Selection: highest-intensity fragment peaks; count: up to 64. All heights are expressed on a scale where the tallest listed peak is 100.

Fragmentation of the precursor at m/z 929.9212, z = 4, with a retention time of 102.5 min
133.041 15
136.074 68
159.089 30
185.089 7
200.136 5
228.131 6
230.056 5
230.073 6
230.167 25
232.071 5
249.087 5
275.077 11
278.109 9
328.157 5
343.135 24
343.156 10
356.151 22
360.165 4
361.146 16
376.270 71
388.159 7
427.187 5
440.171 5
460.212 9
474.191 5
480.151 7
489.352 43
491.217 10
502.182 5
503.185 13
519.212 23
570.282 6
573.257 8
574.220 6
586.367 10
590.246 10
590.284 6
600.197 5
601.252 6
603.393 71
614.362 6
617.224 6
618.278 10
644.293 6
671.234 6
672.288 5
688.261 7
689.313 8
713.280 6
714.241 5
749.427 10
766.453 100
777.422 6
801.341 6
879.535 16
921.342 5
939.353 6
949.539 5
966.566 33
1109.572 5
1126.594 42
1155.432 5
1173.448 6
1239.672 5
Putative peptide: SSWVM[Oxidation]TC[Carbamidomethyl]AYAPSGNYVAC[Carbamidomethyl]GGLDNIC[Carbamidomethyl]SIYNLK[TMT6plex]
Confidence in the match: 0.90
Modifications: oxidation on M5, carbamidomethylation on C7, carbamidomethylation on C18, carbamidomethylation on C25 and a TMT 6/10/11-plex tag on K31
Monoisotopic mass: 3715.6982 Da
Precursor mass error: -11.4 ppm
Cleavages seen: 12 of 30
Identified fragments:
133.041 15 Imm-C(cam)
136.074 68 Imm-Y
159.089 30 Imm-W
185.089 7 PS internal
200.136 5 NI-CO internal
228.131 6 NI internal
230.056 5 n/a
230.073 6 DN internal
230.167 25 cleaved tag
232.071 5 C[Carbamidomethyl]A internal
249.087 5 M[Oxidation]T internal
275.077 11 C[Carbamidomethyl]GG internal
278.109 9 NY internal
328.157 5 n/a
343.135 24 b3-H2O
343.156 10 LDN internal
356.151 22 PSGN internal
360.165 4 n/a
361.146 16 b3
376.270 71 y1
388.159 7 NIC[Carbamidomethyl] internal
427.187 5 n/a
440.171 5 n/a
460.212 9 b4
474.191 5 n/a
480.151 7 M[Oxidation]TC[Carbamidomethyl]A internal
489.352 43 y2
491.217 10 n/a
502.182 5 n/a
503.185 13 DNIC[Carbamidomethyl] internal
519.212 23 PSGNY internal
570.282 6 n/a
573.257 8 n/a
574.220 6 n/a
586.367 10 y3-NH3
590.246 10 n/a
590.284 6 n/a
600.197 5 n/a
601.252 6 n/a
603.393 71 y3
614.362 6 n/a
617.224 6 n/a
618.278 10 PSGNYV internal
644.293 6 b6-CH4SO
671.234 6 n/a
672.288 5 n/a
688.261 7 n/a
689.313 8 n/a
713.280 6 n/a
714.241 5 n/a
749.427 10 y4-NH3
766.453 100 y4
777.422 6 n/a
801.341 6 n/a
879.535 16 y5
921.342 5 b8-H2O
939.353 6 b8
949.539 5 y6-NH3
966.566 33 y6
1109.572 5 y7-NH3
1126.594 42 y7
1155.432 5 b10-H2O
1173.448 6 b10
1239.672 5 y8

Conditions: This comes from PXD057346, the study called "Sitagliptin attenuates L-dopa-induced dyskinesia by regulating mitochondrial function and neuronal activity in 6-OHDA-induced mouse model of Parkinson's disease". Sample origin: Mus musculus. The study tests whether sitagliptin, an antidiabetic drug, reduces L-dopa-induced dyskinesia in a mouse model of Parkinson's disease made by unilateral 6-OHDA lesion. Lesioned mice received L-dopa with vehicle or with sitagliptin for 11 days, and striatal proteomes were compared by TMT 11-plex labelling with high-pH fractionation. Proteins were proteolysed with trypsin. Fragmentation by HCD; spectra measured on Orbitrap Exploris 240.